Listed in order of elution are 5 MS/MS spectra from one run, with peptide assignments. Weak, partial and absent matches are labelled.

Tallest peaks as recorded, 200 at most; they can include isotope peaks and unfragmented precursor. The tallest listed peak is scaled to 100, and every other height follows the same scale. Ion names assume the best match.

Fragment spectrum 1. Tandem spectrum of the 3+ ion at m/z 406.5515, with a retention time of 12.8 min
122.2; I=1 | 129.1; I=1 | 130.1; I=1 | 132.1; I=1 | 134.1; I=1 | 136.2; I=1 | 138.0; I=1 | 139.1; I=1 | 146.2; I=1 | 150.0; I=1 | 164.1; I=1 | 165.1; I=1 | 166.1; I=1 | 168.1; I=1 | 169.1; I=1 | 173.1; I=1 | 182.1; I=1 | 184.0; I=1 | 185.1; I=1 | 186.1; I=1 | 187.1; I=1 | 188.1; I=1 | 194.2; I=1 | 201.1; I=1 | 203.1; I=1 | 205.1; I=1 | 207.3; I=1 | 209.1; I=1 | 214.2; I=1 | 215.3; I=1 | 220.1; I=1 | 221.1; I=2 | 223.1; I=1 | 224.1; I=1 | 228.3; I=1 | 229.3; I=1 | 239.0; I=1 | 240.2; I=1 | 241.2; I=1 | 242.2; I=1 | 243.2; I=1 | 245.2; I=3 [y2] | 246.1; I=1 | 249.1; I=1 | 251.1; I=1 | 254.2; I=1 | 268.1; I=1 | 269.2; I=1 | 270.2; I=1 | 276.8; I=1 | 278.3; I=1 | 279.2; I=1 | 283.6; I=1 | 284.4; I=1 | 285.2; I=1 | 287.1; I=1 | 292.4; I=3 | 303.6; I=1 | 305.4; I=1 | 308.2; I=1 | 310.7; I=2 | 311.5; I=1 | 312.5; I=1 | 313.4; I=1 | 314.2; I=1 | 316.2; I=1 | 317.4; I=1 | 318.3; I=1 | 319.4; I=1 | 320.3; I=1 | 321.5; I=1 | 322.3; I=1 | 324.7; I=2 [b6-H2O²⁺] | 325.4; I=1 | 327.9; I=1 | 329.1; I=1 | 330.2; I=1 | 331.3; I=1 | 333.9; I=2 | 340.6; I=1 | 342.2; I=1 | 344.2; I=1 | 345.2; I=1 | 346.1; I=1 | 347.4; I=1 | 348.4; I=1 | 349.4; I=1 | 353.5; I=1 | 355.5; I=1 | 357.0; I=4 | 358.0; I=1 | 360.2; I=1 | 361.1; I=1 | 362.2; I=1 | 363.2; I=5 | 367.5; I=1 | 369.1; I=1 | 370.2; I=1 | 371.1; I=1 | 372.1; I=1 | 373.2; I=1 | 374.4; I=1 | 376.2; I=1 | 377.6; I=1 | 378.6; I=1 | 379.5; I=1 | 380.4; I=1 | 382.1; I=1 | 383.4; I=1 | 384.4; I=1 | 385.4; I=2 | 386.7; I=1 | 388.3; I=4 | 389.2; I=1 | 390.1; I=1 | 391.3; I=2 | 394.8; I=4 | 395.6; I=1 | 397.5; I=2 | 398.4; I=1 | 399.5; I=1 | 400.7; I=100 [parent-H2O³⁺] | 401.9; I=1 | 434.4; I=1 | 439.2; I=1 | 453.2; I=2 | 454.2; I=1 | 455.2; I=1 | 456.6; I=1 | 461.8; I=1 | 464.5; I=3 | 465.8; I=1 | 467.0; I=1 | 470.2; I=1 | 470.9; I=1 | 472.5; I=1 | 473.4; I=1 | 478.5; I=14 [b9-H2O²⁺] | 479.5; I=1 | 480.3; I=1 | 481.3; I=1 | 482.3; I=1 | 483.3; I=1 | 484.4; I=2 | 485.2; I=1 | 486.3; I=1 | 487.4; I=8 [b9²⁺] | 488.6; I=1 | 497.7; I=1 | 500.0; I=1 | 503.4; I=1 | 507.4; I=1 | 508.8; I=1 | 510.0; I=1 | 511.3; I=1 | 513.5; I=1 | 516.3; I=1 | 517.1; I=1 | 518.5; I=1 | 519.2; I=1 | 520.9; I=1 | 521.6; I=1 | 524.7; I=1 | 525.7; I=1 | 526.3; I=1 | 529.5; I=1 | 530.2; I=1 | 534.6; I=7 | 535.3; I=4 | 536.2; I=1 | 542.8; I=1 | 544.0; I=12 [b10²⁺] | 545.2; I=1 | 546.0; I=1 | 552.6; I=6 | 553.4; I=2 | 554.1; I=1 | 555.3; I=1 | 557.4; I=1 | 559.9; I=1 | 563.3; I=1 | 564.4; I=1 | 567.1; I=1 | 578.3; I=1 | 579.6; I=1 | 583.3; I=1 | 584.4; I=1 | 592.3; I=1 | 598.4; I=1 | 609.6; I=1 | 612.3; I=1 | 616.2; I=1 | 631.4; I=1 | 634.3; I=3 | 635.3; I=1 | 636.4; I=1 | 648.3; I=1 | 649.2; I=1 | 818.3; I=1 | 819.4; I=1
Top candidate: EGGREHVAHLL
Confidence in the match: 70%

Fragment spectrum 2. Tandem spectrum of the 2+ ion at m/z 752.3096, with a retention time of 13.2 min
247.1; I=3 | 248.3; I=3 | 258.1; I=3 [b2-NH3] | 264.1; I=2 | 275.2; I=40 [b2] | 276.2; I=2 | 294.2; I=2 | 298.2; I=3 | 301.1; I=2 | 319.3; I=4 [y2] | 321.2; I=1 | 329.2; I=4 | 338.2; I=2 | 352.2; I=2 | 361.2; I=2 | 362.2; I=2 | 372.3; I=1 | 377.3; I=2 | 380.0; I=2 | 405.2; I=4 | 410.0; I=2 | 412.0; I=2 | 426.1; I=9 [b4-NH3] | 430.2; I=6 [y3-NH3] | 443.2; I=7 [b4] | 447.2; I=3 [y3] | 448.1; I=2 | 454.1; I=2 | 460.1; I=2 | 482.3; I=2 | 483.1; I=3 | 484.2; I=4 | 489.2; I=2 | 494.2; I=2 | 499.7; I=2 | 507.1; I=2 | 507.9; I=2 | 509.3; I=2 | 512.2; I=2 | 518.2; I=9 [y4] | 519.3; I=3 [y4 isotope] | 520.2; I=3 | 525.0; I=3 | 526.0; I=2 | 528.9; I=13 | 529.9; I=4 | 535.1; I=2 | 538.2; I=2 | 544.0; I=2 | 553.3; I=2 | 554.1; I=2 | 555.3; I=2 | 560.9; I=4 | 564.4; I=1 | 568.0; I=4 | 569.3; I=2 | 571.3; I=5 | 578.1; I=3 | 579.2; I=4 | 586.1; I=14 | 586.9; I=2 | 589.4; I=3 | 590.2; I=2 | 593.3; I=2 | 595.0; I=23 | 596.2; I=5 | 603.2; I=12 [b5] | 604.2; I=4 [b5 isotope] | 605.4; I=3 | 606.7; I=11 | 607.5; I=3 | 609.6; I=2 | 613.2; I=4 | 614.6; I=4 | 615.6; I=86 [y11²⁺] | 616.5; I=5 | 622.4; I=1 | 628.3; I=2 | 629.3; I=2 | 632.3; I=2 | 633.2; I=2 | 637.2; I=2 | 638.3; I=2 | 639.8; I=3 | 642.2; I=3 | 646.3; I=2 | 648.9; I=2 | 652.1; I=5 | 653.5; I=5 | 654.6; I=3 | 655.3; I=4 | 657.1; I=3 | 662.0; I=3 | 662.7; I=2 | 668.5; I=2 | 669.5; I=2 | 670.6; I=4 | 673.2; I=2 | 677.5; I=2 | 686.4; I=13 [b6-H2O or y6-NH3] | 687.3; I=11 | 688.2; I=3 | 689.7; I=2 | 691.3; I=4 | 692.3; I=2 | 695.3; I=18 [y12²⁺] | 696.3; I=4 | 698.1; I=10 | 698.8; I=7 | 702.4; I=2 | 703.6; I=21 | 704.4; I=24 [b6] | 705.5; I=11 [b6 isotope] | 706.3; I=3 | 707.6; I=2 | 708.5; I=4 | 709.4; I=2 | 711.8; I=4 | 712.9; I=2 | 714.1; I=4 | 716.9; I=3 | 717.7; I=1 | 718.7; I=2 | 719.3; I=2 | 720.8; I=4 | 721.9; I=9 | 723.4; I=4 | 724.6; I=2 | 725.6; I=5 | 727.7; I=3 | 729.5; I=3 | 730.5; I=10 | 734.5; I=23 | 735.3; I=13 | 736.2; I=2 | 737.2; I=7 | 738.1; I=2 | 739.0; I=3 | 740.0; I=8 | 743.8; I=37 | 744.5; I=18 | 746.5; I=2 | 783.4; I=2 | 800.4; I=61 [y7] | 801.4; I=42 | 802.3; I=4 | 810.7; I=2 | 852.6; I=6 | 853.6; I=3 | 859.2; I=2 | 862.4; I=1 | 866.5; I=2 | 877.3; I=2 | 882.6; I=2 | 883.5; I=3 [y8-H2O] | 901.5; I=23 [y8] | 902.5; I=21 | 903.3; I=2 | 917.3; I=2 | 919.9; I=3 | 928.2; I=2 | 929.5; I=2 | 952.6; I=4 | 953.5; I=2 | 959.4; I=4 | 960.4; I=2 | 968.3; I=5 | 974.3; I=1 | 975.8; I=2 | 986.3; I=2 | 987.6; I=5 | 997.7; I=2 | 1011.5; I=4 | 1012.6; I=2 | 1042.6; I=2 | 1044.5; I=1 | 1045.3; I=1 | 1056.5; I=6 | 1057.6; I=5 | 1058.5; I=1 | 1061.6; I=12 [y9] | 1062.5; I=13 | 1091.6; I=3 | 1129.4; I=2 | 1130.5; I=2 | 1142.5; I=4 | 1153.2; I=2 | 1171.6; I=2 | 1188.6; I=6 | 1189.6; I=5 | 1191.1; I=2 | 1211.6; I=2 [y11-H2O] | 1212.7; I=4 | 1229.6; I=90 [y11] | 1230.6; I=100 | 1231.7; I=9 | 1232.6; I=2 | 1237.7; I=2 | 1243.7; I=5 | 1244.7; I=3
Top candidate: NC(cam)PAC(cam)TPGQAQHY
Confidence in the match: 99%
Precursor error: +1.0 ppm; Cleavages seen: 8 of 12; Residues whose order the peaks leave open: P3-A4, P7-Q9, H12-Y13

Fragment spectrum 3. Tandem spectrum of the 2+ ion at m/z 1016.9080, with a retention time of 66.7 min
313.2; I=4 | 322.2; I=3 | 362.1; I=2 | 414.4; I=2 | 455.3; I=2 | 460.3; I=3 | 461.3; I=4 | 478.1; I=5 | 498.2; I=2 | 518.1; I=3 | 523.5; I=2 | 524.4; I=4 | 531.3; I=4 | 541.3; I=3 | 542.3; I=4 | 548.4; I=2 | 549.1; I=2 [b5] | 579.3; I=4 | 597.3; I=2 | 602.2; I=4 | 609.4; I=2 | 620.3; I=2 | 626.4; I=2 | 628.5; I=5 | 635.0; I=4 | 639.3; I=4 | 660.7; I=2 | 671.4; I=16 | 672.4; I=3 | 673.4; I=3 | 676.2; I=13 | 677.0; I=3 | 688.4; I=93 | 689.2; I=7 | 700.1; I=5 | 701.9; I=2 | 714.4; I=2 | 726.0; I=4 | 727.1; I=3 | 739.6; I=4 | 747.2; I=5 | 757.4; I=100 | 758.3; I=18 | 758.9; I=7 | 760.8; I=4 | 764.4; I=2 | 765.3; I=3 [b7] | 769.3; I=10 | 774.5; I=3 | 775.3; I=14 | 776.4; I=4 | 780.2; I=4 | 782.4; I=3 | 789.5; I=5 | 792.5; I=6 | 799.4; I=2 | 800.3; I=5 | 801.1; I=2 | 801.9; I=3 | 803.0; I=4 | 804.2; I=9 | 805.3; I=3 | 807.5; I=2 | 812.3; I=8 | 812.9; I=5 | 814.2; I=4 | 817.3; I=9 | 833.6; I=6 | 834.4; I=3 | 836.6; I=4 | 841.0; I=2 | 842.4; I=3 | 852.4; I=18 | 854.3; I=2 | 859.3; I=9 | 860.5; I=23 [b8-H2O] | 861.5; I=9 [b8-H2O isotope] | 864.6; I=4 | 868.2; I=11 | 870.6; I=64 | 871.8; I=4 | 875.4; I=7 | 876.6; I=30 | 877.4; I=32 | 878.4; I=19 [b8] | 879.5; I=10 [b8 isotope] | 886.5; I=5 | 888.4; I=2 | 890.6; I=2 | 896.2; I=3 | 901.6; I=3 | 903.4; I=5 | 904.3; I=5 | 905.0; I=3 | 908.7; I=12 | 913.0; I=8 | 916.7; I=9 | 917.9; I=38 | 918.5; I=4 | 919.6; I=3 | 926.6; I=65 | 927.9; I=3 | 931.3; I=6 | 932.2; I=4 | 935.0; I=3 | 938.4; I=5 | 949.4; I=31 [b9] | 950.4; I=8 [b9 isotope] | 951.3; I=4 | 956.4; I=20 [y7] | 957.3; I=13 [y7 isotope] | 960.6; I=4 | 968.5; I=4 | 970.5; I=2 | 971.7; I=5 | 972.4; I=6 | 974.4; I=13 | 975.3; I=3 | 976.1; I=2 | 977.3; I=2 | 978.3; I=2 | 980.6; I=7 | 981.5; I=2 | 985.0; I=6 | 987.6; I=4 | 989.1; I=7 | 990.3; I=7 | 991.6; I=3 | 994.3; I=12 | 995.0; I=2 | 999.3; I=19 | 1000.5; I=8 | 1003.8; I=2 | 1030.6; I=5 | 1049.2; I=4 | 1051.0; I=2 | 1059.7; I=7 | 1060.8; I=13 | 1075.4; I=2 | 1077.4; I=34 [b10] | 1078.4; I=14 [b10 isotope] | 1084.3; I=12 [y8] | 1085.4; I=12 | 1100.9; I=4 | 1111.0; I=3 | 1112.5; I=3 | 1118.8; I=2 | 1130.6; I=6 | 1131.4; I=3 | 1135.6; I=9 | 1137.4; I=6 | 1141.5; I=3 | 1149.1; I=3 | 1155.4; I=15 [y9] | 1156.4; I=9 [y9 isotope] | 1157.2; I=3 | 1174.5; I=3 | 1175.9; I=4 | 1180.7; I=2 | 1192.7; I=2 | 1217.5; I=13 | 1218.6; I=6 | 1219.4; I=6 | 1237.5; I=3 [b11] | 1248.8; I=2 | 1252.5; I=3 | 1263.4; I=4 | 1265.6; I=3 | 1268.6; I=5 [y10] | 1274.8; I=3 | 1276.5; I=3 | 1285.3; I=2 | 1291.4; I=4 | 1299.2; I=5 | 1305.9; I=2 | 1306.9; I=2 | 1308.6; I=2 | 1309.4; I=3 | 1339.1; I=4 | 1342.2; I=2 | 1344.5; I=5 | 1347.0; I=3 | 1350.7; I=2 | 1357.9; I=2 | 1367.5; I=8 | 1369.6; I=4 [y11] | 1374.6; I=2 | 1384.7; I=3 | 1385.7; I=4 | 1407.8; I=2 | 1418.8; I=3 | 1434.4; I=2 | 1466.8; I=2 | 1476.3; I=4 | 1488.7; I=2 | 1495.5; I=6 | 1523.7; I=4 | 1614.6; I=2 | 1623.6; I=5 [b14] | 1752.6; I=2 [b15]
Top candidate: C(cam)TGTEDTLAQC(cam)EQEEVY
Confidence in the match: 90%
Precursor error: -1.1 ppm; Cleavages seen: 9 of 16; Residues whose order the peaks leave open: C1-E5, E12-E14, V16-Y17

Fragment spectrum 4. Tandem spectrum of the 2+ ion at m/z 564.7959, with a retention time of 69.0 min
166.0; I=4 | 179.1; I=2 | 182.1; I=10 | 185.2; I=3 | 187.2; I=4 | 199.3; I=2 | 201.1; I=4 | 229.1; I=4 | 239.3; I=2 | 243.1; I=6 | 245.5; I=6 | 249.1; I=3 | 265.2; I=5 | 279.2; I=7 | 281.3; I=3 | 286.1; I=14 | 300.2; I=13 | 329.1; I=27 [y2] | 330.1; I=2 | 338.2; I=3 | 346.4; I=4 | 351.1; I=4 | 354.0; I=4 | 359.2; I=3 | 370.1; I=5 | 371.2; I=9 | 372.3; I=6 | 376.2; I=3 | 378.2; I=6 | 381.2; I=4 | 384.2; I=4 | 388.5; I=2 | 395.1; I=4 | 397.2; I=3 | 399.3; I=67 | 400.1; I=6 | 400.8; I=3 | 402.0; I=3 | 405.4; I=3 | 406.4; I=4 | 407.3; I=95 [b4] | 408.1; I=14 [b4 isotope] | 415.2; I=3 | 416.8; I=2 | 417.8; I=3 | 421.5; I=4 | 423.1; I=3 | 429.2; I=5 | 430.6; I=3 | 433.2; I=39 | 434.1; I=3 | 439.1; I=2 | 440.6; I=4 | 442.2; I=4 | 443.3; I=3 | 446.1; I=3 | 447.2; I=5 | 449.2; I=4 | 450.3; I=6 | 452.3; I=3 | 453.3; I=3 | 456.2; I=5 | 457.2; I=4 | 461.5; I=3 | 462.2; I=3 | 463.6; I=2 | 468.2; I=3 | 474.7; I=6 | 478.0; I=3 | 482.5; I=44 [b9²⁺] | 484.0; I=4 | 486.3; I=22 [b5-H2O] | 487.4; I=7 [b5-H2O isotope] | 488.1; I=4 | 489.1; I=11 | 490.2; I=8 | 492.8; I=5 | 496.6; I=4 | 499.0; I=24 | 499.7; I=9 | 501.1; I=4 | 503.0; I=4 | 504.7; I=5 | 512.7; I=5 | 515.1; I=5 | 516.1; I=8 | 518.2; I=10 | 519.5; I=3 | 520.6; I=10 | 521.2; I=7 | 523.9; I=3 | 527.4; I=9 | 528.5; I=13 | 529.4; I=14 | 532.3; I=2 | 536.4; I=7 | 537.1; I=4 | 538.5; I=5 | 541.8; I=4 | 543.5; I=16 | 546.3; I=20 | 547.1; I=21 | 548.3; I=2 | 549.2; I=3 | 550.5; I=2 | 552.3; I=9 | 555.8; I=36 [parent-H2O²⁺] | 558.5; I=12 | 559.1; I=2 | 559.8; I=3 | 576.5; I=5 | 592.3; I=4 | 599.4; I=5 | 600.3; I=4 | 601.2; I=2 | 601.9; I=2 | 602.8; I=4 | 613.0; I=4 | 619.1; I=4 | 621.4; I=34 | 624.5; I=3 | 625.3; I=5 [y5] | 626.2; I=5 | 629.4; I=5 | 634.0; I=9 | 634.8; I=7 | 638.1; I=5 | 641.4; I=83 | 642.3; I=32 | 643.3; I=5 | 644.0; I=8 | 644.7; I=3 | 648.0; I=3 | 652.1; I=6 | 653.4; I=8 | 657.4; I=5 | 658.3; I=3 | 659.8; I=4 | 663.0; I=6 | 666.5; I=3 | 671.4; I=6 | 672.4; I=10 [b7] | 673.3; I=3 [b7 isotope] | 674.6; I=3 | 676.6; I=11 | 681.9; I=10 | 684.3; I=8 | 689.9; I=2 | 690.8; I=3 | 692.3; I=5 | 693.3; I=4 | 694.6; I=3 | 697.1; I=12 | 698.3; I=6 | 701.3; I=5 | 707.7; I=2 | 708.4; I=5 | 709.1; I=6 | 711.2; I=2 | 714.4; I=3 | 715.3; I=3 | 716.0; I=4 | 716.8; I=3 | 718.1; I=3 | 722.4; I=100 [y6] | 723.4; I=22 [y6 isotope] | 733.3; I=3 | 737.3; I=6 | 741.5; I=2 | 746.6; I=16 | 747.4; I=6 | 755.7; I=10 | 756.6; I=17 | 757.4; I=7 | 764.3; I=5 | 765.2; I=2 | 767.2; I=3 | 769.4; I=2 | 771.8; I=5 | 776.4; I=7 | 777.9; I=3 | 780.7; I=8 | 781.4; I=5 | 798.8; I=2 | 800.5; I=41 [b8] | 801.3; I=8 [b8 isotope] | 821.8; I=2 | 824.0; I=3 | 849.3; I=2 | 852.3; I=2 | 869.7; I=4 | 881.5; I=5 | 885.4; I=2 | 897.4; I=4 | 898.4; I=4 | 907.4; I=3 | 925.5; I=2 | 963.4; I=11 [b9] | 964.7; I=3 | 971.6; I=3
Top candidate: HGLVPPAQYF
Confidence in the match: 99%
Precursor error: +0.8 ppm; Cleavages seen: 5 of 9; Residues whose order the peaks leave open: H1-V4, P6-A7

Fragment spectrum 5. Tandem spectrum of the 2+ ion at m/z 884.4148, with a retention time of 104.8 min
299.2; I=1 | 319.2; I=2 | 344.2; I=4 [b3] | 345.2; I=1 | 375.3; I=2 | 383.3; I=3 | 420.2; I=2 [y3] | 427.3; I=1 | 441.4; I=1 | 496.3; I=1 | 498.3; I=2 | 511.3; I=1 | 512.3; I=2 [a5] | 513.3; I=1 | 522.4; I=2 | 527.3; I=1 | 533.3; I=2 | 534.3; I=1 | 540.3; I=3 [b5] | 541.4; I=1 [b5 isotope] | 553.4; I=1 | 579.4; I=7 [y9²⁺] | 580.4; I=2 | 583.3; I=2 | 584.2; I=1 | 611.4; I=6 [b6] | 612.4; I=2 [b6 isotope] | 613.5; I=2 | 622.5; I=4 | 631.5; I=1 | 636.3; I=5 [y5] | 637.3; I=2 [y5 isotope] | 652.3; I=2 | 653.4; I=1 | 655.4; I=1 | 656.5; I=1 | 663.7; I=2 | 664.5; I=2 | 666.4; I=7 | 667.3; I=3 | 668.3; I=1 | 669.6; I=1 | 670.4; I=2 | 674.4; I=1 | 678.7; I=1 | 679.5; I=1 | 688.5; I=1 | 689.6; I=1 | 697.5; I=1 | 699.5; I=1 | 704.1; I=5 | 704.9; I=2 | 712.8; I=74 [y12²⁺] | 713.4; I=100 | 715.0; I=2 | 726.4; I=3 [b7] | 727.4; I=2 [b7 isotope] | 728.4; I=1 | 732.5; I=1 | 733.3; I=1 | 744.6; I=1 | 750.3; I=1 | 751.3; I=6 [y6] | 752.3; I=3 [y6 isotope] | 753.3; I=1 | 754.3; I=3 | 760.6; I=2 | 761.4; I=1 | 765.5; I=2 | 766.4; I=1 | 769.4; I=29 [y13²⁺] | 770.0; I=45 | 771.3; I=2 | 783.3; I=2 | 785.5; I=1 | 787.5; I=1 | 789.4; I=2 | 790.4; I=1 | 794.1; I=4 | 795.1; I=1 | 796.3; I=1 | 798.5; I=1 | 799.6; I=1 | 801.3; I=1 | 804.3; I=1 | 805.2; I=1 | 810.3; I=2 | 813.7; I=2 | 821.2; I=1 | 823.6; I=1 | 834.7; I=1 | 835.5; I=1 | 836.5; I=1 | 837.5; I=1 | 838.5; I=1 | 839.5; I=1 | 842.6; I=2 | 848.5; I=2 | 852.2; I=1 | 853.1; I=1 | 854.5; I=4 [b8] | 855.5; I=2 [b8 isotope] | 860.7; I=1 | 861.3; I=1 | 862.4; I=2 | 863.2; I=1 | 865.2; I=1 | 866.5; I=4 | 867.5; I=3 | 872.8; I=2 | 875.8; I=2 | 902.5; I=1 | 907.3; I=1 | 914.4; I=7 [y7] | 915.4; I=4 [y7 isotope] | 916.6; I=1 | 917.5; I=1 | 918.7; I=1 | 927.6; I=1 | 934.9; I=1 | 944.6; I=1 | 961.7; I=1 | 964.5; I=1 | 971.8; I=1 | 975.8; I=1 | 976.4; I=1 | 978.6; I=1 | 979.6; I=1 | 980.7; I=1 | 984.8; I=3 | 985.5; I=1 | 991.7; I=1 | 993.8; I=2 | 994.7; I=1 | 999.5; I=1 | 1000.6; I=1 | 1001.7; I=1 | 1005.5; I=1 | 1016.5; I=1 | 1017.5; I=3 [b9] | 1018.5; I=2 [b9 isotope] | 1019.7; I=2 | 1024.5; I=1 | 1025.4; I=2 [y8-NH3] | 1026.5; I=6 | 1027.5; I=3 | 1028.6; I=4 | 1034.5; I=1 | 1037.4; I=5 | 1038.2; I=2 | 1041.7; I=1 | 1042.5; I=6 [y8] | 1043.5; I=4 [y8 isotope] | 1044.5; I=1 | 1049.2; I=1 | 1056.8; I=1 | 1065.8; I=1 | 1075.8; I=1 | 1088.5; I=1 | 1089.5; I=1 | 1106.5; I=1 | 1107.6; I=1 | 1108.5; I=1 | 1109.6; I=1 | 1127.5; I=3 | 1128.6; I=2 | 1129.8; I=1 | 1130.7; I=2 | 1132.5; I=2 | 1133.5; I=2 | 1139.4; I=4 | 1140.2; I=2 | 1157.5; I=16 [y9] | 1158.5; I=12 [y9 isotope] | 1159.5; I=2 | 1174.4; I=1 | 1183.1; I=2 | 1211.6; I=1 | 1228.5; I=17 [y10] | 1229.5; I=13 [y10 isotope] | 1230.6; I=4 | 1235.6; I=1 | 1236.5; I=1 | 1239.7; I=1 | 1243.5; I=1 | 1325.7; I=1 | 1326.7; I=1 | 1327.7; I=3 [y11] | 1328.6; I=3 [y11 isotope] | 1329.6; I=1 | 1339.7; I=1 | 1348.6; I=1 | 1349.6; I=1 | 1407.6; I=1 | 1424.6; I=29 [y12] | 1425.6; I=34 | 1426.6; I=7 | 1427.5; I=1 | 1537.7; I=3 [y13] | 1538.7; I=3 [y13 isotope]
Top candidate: VMLPVADQYDCITHY
Confidence in the match: 90%
Precursor error: +8.1 ppm; Cleavages seen: 10 of 14; Residues whose order the peaks leave open: V1-M2, C11-I12, T13-Y15

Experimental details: Species sampled: Homo sapiens. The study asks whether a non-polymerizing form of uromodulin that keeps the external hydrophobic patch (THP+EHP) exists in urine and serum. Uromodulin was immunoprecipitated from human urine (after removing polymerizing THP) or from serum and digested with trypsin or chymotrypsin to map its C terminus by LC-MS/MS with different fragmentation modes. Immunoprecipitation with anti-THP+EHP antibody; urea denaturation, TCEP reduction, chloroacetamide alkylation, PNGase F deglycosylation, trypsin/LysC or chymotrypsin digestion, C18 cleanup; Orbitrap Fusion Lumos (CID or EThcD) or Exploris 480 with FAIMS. The sample: method: Orbitrap Fusion Lumos, chymotrypsin digest, CID. The proteins underwent chymotrypsin digestion. For these spectra the fragmentation method was CID. Fragment m/z values are accurate only to about 0.5.